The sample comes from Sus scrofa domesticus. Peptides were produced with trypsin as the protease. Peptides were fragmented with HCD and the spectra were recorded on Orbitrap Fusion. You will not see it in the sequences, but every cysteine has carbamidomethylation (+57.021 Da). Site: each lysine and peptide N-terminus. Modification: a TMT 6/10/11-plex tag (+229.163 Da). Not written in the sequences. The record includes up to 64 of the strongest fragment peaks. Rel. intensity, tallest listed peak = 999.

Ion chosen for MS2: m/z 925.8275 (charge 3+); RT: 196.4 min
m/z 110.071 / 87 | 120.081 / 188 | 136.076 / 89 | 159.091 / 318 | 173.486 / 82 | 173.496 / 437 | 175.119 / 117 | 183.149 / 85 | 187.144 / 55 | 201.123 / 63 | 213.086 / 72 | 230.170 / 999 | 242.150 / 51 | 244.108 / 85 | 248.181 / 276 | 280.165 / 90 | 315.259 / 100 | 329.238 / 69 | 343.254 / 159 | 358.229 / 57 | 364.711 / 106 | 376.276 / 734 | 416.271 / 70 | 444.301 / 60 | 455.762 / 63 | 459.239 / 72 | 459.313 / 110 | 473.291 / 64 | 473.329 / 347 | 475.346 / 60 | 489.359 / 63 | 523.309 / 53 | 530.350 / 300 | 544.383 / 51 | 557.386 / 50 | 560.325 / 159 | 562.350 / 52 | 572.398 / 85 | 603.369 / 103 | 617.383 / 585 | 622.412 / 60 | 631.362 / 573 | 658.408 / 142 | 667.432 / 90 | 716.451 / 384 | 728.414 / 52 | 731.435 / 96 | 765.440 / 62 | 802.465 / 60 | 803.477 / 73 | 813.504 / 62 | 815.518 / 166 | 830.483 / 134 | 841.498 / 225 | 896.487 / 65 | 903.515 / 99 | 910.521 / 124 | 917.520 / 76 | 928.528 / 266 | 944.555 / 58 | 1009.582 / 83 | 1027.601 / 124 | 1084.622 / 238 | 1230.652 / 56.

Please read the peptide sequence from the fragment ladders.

The precursor appears at m/z 925.8275 with charge 3+; its neutral mass is 2774.461 Da.

y series, C-terminal residue first, counted from water plus a proton (19.018):
y1 376.276: +357.258 = K(+229.16)
y2 473.329: +97.053 = P
y3 530.350: +57.021 = G
y4 617.383: +87.033 = S
y5 716.451: +99.068 = V
y6 815.518: +99.067 = V
y7 944.555: +129.037 = E
y? 1230.652: +286.097 = residues not identified by this step
MH+ minus the last y ion: 1544.82 = residues not identified by this step

From a start of one proton (1.007), the b ions read from the N-terminal end:
b1 329.238: +328.231 = V with the terminal +229.16
b2 416.271: +87.033 = S
b3 473.291: +57.020 = G
b4 560.325: +87.034 = S
b5 631.362: +71.037 = A
b6 728.414: +97.052 = P
b7 841.498: +113.084 = L/I
b8 928.528: +87.030 = S
b9 1027.601: +99.073 = V
b10 1084.622: +57.021 = G

From b 1084.622, y 1230.652 and the neutral mass: 461.20 = residues not identified by this step

These singly charged ions give only part of the sequence: VSGSAPLSVG[gap 461.20][gap 286.097]EVVSGPK. L is written for L/I.

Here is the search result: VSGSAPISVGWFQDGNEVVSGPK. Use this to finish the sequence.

The gap of 461.20 is WFQ, calculated 461.206.
The gap of 286.097 is DGN, calculated 286.091.
Total: 2774.464 Da calculated, 2774.461 Da from the precursor.

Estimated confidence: very strong
Assignments:
y1 376.276
y2 473.329
y3 530.350
y4 617.383
y5 716.451
y6 815.518
y7 944.555
y10 1230.652
b1 329.238
b2 416.271
b3 473.291
b4 560.325
b5 631.362
b6 728.414
b7 841.498
b8 928.528
b9 1027.601
b10 1084.622
b8-H2O 910.521
b9-H2O 1009.582
a5 603.369
a7 813.504
int IS 201.123
int GW 244.108
immonium F 120.081
immonium W 159.091
intact tag 230.170